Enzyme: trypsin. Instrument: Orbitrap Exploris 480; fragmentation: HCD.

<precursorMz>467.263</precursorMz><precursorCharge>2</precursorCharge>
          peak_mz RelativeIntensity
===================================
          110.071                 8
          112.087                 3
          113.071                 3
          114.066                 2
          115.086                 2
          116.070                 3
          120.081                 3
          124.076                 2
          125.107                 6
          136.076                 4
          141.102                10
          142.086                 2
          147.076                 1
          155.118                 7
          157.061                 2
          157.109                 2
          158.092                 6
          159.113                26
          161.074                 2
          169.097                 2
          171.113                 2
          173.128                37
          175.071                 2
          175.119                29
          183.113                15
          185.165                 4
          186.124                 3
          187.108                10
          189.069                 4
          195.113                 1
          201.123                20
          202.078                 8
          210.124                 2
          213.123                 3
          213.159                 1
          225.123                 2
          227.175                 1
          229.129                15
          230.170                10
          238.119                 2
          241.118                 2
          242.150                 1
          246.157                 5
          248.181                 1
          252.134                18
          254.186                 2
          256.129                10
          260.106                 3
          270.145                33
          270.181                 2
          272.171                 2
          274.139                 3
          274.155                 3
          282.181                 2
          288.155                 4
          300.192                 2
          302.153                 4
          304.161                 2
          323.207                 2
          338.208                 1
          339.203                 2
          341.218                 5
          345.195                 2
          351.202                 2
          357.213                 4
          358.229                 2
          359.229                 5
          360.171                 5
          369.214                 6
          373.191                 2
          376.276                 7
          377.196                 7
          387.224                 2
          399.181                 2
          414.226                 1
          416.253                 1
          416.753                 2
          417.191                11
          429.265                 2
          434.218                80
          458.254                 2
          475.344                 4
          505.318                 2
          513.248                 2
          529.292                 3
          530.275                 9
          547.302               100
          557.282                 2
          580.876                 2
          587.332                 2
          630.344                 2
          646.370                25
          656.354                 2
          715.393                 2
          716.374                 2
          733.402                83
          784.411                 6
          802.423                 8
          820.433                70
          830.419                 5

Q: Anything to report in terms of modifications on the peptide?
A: None.

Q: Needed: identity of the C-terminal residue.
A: R, that is, arginine.

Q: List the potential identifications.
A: LSSVIGMAR (99%)

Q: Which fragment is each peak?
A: 112.087: Imm-R-NH3 | 147.076: internal SS-CO | 157.061: internal SS-H2O | 157.109: y1-H2O | 158.092: y1-NH3 | 159.113: internal SV-CO | 161.074: internal GM-CO | 169.097: internal SV-H2O | 171.113: internal IG | 173.128: a2 | 175.071: internal SS | 175.119: y1 | 183.113: b2-H2O | 185.165: internal VI-CO | 187.108: internal SV | 189.069: internal GM | 201.123: b2 | 213.159: internal VI | 229.129: y2-NH3 | 246.157: y2 | 256.129: internal SSV-H2O | 260.106: internal GMA | 270.145: b3-H2O | 270.181: internal VIG | 274.139: internal SSV | 274.155: y5^2 | 282.181: internal SVI-H2O | 288.155: b3 | 300.192: internal SVI | 302.153: internal IGM | 357.213: internal SVIG | 359.229: a4 | 360.171: y3-NH3 | 369.214: b4-H2O | 373.191: internal IGMA | 377.196: y3 | 387.224: b4 | 417.191: y4-NH3 | 434.218: y4 | 458.254: p-H2O^2 | 530.275: y5-NH3 | 547.302: y5 | 646.370: y6 | 715.393: y7-H2O | 716.374: y7-NH3 | 733.402: y7 | 802.423: y8-H2O | 820.433: y8

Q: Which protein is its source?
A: NADH-quinone oxidoreductase subunit B (nuoB, A0A0N0ZV60, Chryseobacterium indologenes), residues 28 to 36 (not unique: other genes encoding it, 1).

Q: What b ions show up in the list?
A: b2, b3 and b4.

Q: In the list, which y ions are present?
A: y1, y2, y3, y4, y5, y6, y7 and y8.

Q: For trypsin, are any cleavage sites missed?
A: No missed cleavages.